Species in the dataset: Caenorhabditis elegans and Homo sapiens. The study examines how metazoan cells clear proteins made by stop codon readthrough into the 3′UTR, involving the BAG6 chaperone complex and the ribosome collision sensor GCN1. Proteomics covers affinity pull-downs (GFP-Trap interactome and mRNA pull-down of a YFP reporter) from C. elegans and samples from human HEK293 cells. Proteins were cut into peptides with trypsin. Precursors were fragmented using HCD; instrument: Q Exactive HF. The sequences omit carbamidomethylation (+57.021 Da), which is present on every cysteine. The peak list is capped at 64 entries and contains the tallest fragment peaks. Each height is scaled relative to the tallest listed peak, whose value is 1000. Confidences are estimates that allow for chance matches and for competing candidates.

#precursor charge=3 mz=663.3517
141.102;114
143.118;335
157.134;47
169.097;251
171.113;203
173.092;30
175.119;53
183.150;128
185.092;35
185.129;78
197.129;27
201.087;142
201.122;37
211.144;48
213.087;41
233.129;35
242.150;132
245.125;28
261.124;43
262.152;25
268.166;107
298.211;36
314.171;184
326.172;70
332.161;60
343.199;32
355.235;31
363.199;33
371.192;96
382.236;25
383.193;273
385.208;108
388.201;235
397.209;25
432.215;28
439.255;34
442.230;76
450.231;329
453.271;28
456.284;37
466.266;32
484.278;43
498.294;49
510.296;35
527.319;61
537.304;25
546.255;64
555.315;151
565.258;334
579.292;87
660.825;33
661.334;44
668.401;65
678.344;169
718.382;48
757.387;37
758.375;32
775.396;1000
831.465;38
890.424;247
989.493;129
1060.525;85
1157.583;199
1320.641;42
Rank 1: GIAELAIYPAVDPLDSTSR 0.85; alternatively AIAELGIYPAVDPLDSTSR 0.10
More than one peptide fits the precursor and some of the fragments.
Mods: none
Precursor error: +3.5 ppm
Share of listed intensity explained: 92%
Protein match: ATP synthase subunit beta, mitochondrial (atp-2, P46561)
Position in protein: 397-415
Observed mass: 1987.033 Da
Annotation for the leading candidate: 141.10 -> PA-CO internal | 143.12 -> a2 | 157.13 -> IA-CO internal | 169.10 -> PA internal | 171.11 -> b2 | 173.09 -> AE-CO internal | 175.12 -> y1 | 183.15 -> PL-CO internal | 185.09 -> DP-CO internal | 185.13 -> IA internal | 201.09 -> AE internal | 211.14 -> PL internal | 213.09 -> DP internal | 233.13 -> YP-CO internal | 242.15 -> b3 | 245.13 -> y2-NH3 | 261.12 -> YP internal | 262.15 -> y2 | 268.17 -> PAV internal | 298.21 -> LAI internal | 314.17 -> IAE internal | 326.17 -> DPL internal | 332.16 -> YPA internal | 343.20 -> a4 | 363.20 -> y3 | 371.19 -> b4 | 383.19 -> PAVD internal | 385.21 -> AELA internal | 388.20 -> y7++ | 450.23 -> y4 | 456.28 -> a5 | 466.27 -> b5-H2O | 484.28 -> b5 | 527.32 -> a6 | 537.30 -> b6-H2O | 555.32 -> b6 | 565.26 -> y5 | 579.29 -> y11++ | 660.83 -> y12++ | 668.40 -> b7 | 678.34 -> y6 | 757.39 -> y7-H2O | 758.38 -> y7-NH3 | 775.40 -> y7 | 831.47 -> b8 | 890.42 -> y8 | 989.49 -> y9 | 1060.53 -> y10 | 1157.58 -> y11 | 1320.64 -> y12